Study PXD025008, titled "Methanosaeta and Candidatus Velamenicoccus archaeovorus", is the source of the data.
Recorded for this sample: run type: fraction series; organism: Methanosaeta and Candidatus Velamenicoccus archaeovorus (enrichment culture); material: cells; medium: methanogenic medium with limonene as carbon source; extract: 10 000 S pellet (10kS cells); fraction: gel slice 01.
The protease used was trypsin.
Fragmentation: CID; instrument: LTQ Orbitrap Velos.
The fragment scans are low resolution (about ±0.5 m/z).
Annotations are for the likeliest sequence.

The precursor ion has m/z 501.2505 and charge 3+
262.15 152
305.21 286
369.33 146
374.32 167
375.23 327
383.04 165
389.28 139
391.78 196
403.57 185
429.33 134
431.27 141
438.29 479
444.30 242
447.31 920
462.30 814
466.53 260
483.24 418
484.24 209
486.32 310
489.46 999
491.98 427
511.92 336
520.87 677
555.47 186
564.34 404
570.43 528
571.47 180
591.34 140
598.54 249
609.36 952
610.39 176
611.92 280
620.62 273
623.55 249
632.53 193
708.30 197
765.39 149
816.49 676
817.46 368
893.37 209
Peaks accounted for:
mz,ion
609.36,y5
447.31,b9++
462.30,y4
520.87,b10++
438.29,b9-H2O++
564.34,b11++ or b5
511.92,b10-H2O++
375.23,y3
305.21,y5++
611.92,b12-H2O++
444.30,y4-H2O
893.37,b9
708.30,b7
632.53,y12++
555.47,b11-H2O++
610.39,y5 isotope
374.32,b8-H2O++
383.04,b8++
262.15,y2
765.39,b8
369.33,y6++
431.27,b4-H2O
591.34,y5-H2O
Putative peptide: THPLDGSGQFSLSR
How sure: very strong, 99%
PTMs: none; Theoretical neutral mass: 1500.7321 Da; Precursor mass error: -1.6 ppm; Intensity explained: 57%; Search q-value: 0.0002; Measured neutral mass: 1500.730 Da; Order taken from the database: T1-H2, P3-S7, S13-R14